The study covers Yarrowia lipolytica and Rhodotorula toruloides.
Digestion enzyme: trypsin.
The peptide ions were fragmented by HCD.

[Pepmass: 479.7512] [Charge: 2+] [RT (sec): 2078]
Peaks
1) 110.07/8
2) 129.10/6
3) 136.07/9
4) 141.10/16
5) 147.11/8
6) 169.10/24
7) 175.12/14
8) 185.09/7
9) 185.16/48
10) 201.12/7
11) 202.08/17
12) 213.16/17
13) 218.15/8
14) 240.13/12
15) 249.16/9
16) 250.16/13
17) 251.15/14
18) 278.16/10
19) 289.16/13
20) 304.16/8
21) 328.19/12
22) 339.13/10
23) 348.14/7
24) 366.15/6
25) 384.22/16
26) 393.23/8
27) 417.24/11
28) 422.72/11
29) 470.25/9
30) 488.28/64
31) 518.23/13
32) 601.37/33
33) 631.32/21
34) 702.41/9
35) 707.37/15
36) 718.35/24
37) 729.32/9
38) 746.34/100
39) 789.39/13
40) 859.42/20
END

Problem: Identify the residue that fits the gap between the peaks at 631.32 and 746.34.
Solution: For a gap of 115.02, the match is aspartate (D), with residue mass 115.03.

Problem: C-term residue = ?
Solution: R = arginine.

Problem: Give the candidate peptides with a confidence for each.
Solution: VLDLNDNR (99%)

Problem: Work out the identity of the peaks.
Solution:
mz,ion
175.12,y1
185.16,a2
213.16,b2
289.16,y2
328.19,b3
518.23,y4
631.32,y5
729.32,y6-NH3
746.34,y6
859.42,y7

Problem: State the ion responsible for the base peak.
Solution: The m/z 746.34 peak is y6, meaning the last 6 residues (DLNDNR), charge 1+.

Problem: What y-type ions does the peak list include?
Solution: y1, y2, y4, y5, y6 and y7.